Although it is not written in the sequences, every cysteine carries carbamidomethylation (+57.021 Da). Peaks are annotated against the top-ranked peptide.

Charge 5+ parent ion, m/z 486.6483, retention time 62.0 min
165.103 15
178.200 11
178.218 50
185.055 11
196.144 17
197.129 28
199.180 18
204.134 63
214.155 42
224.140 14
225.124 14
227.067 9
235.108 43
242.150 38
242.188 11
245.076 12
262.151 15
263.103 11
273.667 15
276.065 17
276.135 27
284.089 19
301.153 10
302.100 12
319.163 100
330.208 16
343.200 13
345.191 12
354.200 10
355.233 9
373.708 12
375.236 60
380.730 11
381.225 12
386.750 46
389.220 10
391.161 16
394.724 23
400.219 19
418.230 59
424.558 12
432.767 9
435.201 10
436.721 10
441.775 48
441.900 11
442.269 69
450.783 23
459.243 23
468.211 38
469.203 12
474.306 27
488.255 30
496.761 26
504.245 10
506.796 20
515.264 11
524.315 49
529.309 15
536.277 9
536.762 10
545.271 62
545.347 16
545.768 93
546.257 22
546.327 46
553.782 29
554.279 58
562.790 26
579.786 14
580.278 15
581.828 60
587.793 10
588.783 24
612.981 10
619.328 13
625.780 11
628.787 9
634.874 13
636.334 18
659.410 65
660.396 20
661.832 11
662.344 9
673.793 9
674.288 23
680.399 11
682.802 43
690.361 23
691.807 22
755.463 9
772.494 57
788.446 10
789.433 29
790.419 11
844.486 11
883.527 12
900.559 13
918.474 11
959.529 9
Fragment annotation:
ion	m/z
y2	204.134
y3	319.163
y4	418.230
y5	546.327
y5^2+	273.667
y6	659.410
y6^2+	330.208
y7	772.494
y7^2+	386.750
y8	900.559
y8^2+	450.783
y9^2+	524.315
y10^2+	581.828
b2	242.150
b6^2+	354.200
b9^2+	496.761
b10^2+	554.279
b12^2+	691.807
y3-H2O	301.153
y4-H2O	400.219
y7-NH3	755.463
y8-NH3	883.527
y8-NH3^2+	442.269
b2-H2O	224.140
b2-NH3	225.124
b5-NH3	619.328
b6-NH3	690.361
b6-H2O^2+	345.191
b7-H2O	788.446
b7-NH3	789.433
b7-H2O^2+	394.724
b8-NH3	918.474
b8-H2O^2+	459.243
b9-NH3^2+	488.255
b10-H2O^2+	545.271
b10-NH3^2+	545.768
b11-NH3^2+	625.780
b12-H2O^2+	682.802
a2	214.155
internal DF-CO	235.108
internal LK	242.188
internal DF	263.103
internal DC	276.065
internal FQ	276.135
internal EGD-H2O	284.089
internal EGD	302.100
internal KVN[Deamidated]	343.200
internal QLL	355.233
internal FQL	389.220
internal DFQ	391.161
internal DFQL	504.245
Putative peptide: QLKEHAVEGDCDFQLLKVN[Deamidated]GK (99%)
Mods: deamidation on N19; Molecular formula: C105H169N29O35S; Monoisotopic mass: 2428.2057 Da; Intensity explained: 65%; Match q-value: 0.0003; Order taken from the database: Q1-L2, K3-A6, V7-G9, G20-K21

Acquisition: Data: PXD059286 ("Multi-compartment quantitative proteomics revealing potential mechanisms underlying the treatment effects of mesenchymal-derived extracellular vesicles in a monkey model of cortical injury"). The sample originates from Macaca mulatta. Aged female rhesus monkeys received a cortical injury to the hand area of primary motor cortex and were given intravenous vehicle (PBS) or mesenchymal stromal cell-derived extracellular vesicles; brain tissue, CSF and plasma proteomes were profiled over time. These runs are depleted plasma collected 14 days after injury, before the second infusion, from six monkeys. Recorded for this sample: material: depleted plasma; health: cortical injury of primary motor cortex; time: 14 days after injury (before second infusion). Protein digestion was performed with trypsin. MS2 spectra: HCD, acquired on Orbitrap Fusion Lumos.